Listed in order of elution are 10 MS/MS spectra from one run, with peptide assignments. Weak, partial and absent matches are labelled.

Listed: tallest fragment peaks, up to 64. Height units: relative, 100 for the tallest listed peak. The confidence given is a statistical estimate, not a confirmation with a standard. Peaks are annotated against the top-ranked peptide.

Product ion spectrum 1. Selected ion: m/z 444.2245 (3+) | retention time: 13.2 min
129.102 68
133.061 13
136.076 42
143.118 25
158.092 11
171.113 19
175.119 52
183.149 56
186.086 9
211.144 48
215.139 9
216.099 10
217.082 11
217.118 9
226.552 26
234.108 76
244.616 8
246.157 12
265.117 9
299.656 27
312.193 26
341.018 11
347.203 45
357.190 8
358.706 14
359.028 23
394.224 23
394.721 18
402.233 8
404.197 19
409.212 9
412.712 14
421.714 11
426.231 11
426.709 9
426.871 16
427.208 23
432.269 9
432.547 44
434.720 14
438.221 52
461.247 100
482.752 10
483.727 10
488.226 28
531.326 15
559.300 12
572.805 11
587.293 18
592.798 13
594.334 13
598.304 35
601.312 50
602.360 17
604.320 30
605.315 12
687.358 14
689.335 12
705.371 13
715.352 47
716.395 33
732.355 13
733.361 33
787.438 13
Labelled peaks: Y immonium 136.08, y1-NH3 158.09, y1 175.12, int. NT 216.10, b4-H2O 2+ 244.62, y2 246.16, y5 2+ 299.66, y3 347.20, b7-H2O 2+ 426.71, p-H2O 3+ 438.22, y4 461.25, y8-NH3 2+ 482.75, b8-H2O 2+ 483.73, b4-H2O 488.23, y9 2+ 572.81, b5-H2O 587.29, y10-NH3 2+ 592.80, y5 598.30, y10 2+ 601.31, a6 705.37, b6-H2O 715.35, b6 733.36
Sequences that fit: {"EGYRVQHNTAR": 0.99}
Theoretical neutral mass: 1329.6538 Da | Mass error: -1.6 ppm | Matched intensity: 42% | Backbone bonds with an ion: 7 of 10 | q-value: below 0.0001 | Organism: Fervidobacterium pennivorans

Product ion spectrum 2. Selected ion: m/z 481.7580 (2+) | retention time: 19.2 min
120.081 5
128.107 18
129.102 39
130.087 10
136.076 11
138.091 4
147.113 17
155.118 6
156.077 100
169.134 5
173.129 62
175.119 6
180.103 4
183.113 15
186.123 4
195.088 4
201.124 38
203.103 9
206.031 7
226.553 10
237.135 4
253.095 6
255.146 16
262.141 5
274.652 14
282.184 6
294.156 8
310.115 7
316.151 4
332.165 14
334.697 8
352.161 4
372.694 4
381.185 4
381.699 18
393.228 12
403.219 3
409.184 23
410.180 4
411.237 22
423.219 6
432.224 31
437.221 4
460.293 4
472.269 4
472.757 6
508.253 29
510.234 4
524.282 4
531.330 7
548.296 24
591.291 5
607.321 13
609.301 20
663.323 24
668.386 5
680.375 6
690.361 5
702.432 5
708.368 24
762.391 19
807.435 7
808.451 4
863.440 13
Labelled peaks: y1 156.08, a2 173.13, b2-H2O 183.11, int. HG 195.09, b2 201.12, y2-H2O 237.14, int. DH 253.10, y2 255.15, y5 2+ 274.65, b3-H2O 282.18, int. HGV 294.16, int. DHG 310.12, int. TVD 316.15, y6 2+ 332.17, int. VDH 352.16, y7-H2O 2+ 372.69, y7 2+ 381.70, y4-H2O 393.23, int. VDHG 409.18, y4 411.24, y8-H2O 2+ 423.22, y8 2+ 432.22, p-H2O 2+ 472.76, y5 548.30, b6-H2O 591.29, b6 609.30, y6 663.32, a7 680.38, b7-H2O 690.36, b7 708.37, y7 762.39, b8 807.44, y8 863.44
Sequences that fit: {"VTVDHGVVH": 0.99}
Theoretical neutral mass: 961.4981 Da | Mass error: +3.4 ppm | Matched intensity: 69% | Backbone bonds with an ion: 8 of 8 | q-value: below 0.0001 | Organism: Fervidobacterium pennivorans

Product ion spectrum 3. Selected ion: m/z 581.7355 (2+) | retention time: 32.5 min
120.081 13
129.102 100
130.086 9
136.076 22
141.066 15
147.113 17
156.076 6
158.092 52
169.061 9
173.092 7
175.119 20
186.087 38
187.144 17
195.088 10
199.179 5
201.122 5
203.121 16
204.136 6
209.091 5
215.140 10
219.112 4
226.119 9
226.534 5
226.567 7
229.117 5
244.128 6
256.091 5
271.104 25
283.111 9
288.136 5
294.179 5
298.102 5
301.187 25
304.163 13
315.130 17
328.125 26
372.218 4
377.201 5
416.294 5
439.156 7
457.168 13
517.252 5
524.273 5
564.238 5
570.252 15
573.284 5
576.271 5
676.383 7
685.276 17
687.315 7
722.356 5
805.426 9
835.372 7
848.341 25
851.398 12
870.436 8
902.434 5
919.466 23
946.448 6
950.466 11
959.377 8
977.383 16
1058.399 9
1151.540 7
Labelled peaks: Y immonium 136.08, a2 158.09, b2-NH3 169.06, b2 186.09, y2 271.10, b3-NH3 298.10, b3 315.13, y3 328.13, y4-H2O 439.16, y4 457.17, y5 570.25, y6 685.28, y7 848.34, y8-H2O 959.38, y8 977.38
Sequences that fit: {"NAEYDLEGHD": 0.99}
Theoretical neutral mass: 1161.4574 Da | Mass error: -0.9 ppm | Matched intensity: 36% | Backbone bonds with an ion: 7 of 9 | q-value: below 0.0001 | Organism: Fervidobacterium pennivorans

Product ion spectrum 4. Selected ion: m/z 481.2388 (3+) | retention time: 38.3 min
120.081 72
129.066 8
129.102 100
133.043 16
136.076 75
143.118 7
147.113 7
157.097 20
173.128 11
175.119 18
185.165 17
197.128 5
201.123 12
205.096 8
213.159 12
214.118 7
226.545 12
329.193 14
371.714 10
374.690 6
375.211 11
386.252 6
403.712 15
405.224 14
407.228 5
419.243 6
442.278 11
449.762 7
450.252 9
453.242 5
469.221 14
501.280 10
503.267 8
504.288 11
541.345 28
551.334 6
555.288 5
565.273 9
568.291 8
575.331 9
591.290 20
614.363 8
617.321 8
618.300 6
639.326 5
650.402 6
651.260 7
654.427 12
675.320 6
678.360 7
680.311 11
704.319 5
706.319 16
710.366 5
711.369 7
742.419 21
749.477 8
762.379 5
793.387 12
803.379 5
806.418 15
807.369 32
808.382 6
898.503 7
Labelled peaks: F immonium 120.08, y1 175.12, b3 375.21, y3-CH4SO 405.22, y3 469.22, b4 503.27, y4-CH4SO 504.29, y4 568.29, y5-CH4SO 575.33, b5 618.30, y5 639.33, b6 675.32, b7 803.38
Sequences that fit: {"RAFQN[+0.9840]GQAVFM[+15.9949]R": 0.85}
Theoretical neutral mass: 1440.6932 Da | Mass error: +0.9 ppm | Matched intensity: 21% | Backbone bonds with an ion: 8 of 11 | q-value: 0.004 | Organism: Fervidobacterium pennivorans

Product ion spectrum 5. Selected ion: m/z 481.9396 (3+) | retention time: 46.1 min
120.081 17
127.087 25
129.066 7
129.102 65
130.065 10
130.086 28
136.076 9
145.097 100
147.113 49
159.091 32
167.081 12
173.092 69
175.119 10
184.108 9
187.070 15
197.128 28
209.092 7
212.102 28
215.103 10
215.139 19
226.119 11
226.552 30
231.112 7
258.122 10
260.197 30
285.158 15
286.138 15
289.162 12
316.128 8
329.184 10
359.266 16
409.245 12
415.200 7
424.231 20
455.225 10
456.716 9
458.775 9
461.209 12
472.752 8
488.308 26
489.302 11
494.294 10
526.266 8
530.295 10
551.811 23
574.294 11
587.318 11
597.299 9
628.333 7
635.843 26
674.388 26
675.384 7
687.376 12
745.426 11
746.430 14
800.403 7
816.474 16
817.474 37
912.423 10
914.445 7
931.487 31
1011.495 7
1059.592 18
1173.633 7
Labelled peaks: y1-H2O 129.10, y1-NH3 130.09, y1 147.11, a2 215.14, y2 260.20, int. VN[+0.9840]A 286.14, int. AEK 329.18, y7 2+ 409.25, y8 2+ 458.78, y4 489.30, y9 2+ 494.29, y10 2+ 551.81, y6 746.43, y7 817.47
Sequences that fit: {"ELVN[+0.9840]AVAEKTQLK": 0.99}
Theoretical neutral mass: 1442.7981 Da | Mass error: -0.8 ppm | Matched intensity: 29% | Backbone bonds with an ion: 8 of 12 | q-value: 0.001 | Organism: Fervidobacterium pennivorans

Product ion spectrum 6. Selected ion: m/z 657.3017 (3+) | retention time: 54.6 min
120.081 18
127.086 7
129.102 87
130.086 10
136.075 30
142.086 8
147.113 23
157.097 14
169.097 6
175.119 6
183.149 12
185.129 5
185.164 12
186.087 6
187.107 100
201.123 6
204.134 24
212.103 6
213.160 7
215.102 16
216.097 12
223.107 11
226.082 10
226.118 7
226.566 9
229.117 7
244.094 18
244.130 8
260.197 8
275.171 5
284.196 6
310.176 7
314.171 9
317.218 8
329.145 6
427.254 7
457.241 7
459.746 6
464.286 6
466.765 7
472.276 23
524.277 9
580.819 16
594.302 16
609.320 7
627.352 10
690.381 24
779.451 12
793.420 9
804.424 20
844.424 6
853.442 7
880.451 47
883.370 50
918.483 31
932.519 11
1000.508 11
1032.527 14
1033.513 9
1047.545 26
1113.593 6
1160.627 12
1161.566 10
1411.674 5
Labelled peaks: F immonium 120.08, y1-H2O 129.10, y1-NH3 130.09, Y immonium 136.08, y1 147.11, a2 187.11, b2 215.10, y2 310.18, b3 329.15, y3 457.24, y7 2+ 459.75, y4 594.30, y7 918.48, y8 1032.53, y9 1161.57, y11 1411.67
Sequences that fit: {"DVNETSYENPNIHFYK": 0.99}
Theoretical neutral mass: 1968.8854 Da | Mass error: -1.1 ppm | Matched intensity: 40% | Backbone bonds with an ion: 10 of 15 | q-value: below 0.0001 | Organism: Fervidobacterium pennivorans

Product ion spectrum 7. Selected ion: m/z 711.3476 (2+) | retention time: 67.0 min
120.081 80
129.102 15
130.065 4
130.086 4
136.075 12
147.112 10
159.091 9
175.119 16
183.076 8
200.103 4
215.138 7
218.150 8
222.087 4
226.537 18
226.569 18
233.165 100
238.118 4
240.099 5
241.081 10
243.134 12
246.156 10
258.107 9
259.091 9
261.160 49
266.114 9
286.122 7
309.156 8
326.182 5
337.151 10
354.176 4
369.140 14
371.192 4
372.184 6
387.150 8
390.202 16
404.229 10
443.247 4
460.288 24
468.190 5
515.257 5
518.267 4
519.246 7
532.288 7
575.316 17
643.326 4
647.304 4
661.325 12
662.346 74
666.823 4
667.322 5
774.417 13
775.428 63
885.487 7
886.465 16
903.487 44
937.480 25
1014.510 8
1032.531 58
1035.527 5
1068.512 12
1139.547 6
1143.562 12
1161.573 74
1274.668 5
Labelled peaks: y1-H2O 129.10, y1-NH3 130.09, Y immonium 136.08, y1 147.11, W immonium 159.09, b2-NH3 183.08, b2 200.10, y2 218.15, b3-NH3 266.11, a4 326.18, b4-NH3 337.15, b4 354.18, y3 404.23, b5-NH3 468.19, y4-NH3 515.26, y4 532.29, y5-H2O 643.33, y5 661.33, y11-H2O 2+ 666.82, y11-NH3 2+ 667.32, y6 774.42, y7 937.48, y8 1068.51, y9 1139.55
Sequences that fit: {"AQT[-18.0106]AMYIEQWAK": 0.90}
Theoretical neutral mass: 1420.6809 Da | Mass error: -0.2 ppm | Matched intensity: 19% | Backbone bonds with an ion: 10 of 11 | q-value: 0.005 | Organism: Fervidobacterium pennivorans

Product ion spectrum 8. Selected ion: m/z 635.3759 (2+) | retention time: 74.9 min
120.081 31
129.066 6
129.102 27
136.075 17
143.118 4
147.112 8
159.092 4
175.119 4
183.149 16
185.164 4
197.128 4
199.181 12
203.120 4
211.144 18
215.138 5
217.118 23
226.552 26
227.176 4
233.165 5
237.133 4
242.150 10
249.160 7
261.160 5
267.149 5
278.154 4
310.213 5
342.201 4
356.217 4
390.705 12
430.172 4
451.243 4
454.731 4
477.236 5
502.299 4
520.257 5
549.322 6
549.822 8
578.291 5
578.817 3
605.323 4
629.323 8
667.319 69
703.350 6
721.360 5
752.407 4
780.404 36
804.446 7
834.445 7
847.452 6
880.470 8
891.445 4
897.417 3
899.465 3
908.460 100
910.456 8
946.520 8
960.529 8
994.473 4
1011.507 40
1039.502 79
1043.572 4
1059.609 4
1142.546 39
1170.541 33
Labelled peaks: Y immonium 136.08, a2 183.15, b2 211.14, y2 217.12, y4 477.24, y5 605.32, y7 847.45, y8 946.52, y9 1059.61
Sequences that fit: {"LPLVELKPYPT": 0.65}

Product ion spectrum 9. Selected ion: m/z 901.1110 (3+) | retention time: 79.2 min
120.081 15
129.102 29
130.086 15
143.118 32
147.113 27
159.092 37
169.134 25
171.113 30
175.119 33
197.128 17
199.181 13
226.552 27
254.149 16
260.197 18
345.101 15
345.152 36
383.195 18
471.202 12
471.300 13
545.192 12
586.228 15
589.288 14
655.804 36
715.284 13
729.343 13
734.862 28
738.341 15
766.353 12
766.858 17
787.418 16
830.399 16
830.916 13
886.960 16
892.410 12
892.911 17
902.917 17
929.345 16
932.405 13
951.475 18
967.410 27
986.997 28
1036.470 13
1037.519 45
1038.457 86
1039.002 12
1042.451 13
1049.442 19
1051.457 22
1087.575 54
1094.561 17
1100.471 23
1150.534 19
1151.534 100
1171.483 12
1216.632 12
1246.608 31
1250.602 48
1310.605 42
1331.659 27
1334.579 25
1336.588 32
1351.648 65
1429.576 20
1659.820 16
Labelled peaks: a2 143.12, b2 171.11, y1 175.12, b7 729.34, y16 2+ 886.96, y17 2+ 951.48, y18 2+ 987.00, y19 2+ 1037.52, y10 1087.58, y15 1659.82
Sequences that fit: {"VANN[+0.9840]DLTAEISEDQIGKDEIAELGR": 0.35, "VAN[+0.9840]NDLTAEISEDQIGKDEIAELGR": 0.25, "VAN[+0.9840]NDLTAEISEDQLGKDEIAELGR": 0.25}

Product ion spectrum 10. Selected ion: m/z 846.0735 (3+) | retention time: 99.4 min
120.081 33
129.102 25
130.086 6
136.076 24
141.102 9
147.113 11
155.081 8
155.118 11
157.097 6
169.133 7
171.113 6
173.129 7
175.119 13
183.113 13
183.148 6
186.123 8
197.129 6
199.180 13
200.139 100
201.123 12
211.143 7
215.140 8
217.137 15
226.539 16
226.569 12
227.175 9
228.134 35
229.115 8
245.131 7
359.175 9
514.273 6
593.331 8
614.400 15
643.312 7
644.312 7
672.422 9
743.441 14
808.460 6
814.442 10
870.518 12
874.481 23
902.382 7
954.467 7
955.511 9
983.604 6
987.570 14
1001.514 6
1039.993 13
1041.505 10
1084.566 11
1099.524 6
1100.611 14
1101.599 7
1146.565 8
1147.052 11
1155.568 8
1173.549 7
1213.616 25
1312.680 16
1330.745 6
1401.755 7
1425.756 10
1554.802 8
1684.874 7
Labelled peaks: y1 175.12, a2 217.14, b2 245.13, b3 359.18, y5 514.27, y6 643.31, y20 2+ 1039.99, y12 1173.55
Sequences that fit: {"MLNVGDWDAIIIGLTGSDEPQGGR with a sodium ion in place of a proton (+21.982 Da); the site is not settled": 0.40}

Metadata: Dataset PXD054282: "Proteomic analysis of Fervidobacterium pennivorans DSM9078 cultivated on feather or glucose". This sample is of Fervidobacterium pennivorans DSM 9078 origin. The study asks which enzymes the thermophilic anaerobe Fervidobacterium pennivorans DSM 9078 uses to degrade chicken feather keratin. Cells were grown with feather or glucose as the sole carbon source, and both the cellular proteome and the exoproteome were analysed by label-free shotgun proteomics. Conditions of this sample: strain: DSM 9078; genome: CP003260. The proteins had been digested by trypsin. Measurements were performed with Orbitrap Exploris 480 as the instrument.